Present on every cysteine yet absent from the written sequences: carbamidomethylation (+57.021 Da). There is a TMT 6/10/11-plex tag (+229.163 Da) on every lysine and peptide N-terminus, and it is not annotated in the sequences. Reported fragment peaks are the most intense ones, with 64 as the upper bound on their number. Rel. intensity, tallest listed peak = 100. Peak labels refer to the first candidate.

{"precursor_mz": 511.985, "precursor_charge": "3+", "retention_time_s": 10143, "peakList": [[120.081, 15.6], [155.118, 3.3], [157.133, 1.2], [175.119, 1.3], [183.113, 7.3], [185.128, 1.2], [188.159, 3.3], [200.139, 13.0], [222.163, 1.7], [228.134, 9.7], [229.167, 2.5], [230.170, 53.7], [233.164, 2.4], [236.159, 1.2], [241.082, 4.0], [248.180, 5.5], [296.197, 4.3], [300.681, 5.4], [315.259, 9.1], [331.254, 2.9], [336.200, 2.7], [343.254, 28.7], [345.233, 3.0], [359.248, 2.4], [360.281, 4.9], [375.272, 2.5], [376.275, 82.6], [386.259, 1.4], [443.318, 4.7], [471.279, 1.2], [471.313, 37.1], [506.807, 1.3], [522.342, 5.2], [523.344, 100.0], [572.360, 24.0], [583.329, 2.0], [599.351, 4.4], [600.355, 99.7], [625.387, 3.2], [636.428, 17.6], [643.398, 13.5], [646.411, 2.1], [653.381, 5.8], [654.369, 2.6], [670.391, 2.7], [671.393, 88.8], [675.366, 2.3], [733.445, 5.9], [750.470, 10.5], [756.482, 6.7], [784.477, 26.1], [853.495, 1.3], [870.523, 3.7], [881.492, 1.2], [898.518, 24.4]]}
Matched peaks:
376.275 → y1 +K
523.344 → y2 +F
636.428 → y3 +L
750.470 → y4 +N
343.254 → b1 +L
471.313 → b2 +Q
600.355 → b3 +E
671.393 → b4 +A
784.477 → b5 +L
898.518 → b6 +N
359.248 → y1-NH3
733.445 → y4-NH3
583.329 → b3-NH3
653.381 → b4-H2O
654.369 → b4-NH3
881.492 → b6-NH3
315.259 → a1
443.318 → a2
572.360 → a3
643.398 → a4
756.482 → a5
870.523 → a6
157.133 → AL-CO internal
185.128 → AL internal
200.139 → LN-CO internal
228.134 → LN internal
120.081 → imm(F)
230.170 → whole tag
Sequences that fit:
1. LQEALNLFK (99%)
Formula: C66[13C]8H122N14[15N]2O18
Calculated mass: 1532.9332 Da
Backbone bonds with an ion: 8 of 8
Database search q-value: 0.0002
Protein: Guanine nucleotide-binding protein G(s) subunit alpha isoforms short (GNAS, P63092)
Residues: 266-274
Measured neutral mass: 1532.933 Da
Residues whose order the peaks leave open: none

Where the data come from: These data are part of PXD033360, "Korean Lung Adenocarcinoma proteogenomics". The sample was prepared from Homo sapiens. Recorded for this sample: material: lung tissue; clinical group: never-smoker lung adenocarcinoma without EGFR or ALK alteration; extract: tryptic peptides, high-pH reversed-phase fraction, global proteome; fraction: 4. For digestion, trypsin was used. Instrument: Q Exactive, HCD.